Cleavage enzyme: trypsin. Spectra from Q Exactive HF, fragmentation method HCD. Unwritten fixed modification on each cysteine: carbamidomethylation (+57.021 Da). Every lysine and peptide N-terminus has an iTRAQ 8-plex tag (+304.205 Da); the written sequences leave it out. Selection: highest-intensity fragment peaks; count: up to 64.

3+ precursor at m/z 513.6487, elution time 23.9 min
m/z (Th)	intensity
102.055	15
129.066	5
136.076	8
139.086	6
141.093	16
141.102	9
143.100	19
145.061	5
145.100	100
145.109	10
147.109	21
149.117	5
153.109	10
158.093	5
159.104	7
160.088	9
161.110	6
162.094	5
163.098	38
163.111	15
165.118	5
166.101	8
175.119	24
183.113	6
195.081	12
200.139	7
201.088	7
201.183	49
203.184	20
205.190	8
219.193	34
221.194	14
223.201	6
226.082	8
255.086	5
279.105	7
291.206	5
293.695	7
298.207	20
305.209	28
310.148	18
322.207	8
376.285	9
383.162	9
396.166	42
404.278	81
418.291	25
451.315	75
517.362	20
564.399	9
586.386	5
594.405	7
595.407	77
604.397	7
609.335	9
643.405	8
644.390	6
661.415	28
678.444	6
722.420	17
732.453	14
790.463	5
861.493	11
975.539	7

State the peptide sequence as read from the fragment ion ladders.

Charge 3+ and m/z 513.6487 put the neutral mass of the precursor at 1537.924 Da.

The y-ion series, read from the C-terminus, with a start of 19.018 (water plus a proton):
y1 451.315: +432.297 = K(+304.21)
y2 564.399: +113.084 = L/I
y3 678.444: +114.045 = N
Subtract the last y ion from the whole peptide (MH+): 860.49 = a gap that this step does not resolve

Beginning at a proton (1.007), read the b ions from the N-terminus:
b1 404.278: +403.271 = V with the terminal +304.21
b2 517.362: +113.084 = L/I
b3 604.397: +87.035 = S
b4 661.415: +57.018 = G
b5 732.453: +71.038 = A
b6 861.493: +129.040 = E
b7 975.539: +114.046 = N
From the final b ion to the full peptide (MH+, water subtracted): 545.38 = a gap (could be K(+304.21) + L/I, in either order)

The matching sequence is VISGAENLK, which has a calculated mass of 1537.929 Da. The ladders do not distinguish L from I.

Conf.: very strong
Peak identities: 102.055 is imm. E, 305.209 is whole tag, 376.285 is a1, 404.278 is b1, 451.315 is y1, 517.362 is b2, 564.399 is y2, 586.386 is b3-H2O, 604.397 is b3, 643.405 is b4-H2O, 661.415 is b4, 678.444 is y3, 732.453 is b5, 790.463 is y4-NH3, 861.493 is b6, 975.539 is b7